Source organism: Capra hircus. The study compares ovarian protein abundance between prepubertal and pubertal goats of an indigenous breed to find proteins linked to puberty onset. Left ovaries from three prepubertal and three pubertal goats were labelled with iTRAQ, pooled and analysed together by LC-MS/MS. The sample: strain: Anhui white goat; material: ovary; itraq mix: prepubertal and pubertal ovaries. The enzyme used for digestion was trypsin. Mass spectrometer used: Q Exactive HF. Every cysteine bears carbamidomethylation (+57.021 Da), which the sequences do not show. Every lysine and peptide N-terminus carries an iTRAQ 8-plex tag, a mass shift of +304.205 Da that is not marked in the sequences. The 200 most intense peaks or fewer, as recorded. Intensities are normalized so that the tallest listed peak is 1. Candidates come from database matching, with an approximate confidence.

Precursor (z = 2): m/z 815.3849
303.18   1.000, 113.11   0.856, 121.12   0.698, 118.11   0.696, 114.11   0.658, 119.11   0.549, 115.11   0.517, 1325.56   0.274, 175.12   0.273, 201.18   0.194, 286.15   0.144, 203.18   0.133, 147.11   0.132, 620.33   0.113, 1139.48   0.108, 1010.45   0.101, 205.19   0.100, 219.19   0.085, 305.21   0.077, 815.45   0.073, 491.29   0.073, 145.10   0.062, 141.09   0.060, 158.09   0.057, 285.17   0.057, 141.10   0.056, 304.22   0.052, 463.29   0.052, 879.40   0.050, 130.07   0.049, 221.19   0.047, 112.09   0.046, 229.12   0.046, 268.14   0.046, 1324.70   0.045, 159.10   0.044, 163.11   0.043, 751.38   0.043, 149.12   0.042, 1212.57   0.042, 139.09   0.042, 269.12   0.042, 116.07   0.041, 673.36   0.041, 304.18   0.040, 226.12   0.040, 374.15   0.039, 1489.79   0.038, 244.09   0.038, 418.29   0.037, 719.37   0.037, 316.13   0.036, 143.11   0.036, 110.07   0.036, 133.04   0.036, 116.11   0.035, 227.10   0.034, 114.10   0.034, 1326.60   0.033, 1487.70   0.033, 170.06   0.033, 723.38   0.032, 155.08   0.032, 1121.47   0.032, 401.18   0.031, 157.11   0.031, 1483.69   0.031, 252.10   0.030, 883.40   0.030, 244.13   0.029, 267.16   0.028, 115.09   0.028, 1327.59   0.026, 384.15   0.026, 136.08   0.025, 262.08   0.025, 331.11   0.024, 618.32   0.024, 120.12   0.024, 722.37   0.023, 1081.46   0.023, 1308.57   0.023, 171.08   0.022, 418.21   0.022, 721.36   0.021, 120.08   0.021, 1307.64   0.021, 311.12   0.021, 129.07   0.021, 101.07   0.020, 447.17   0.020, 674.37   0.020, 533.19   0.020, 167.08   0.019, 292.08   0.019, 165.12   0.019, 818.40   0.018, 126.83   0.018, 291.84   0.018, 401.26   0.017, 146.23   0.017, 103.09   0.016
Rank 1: WEMCTSIDQR
Assignment confidence: 99%
Modified residues: only the fixed ones | Chemical formula: C61[13C]7H108N19[15N]O22S2 | Theoretical neutral mass: 1628.7594 Da | Mass error: -2.5 ppm | Backbone bonds with an ion: 8 of 9 | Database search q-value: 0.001 | Measured neutral mass: 1628.755 Da | Order taken from the database: S6-I7
Peaks accounted for: y2 303.18 | tag reporter 113.11 | tag reporter 121.12 | tag reporter 118.11 | tag reporter 114.11 | tag reporter 119.11 | tag reporter 115.11 | y1 175.12 | y2-NH3 286.15 | b2 620.33 | y9 1139.48 | y8 1010.45 | tag ion 305.21 | b1 491.29 | y1-NH3 158.09 | y2-H2O 285.17 | a1 463.29 | y7 879.40 | immonium R-NH3 112.09 | int ID 229.12 | b3 751.38 | b7 1212.57 | y2 isotope 304.18 | int DQ 244.09 | y6 719.37 | immonium C(cam) 133.04 | tag reporter 116.11 | a3 723.38 | y9-H2O 1121.47 | y3-NH3 401.18 | y1-H2O 157.11 | int CT 262.08 | y5 618.32 | tag reporter 120.12 | b6-H2O 1081.46 | y3 418.21 | immonium Q 101.07 | int MC 292.08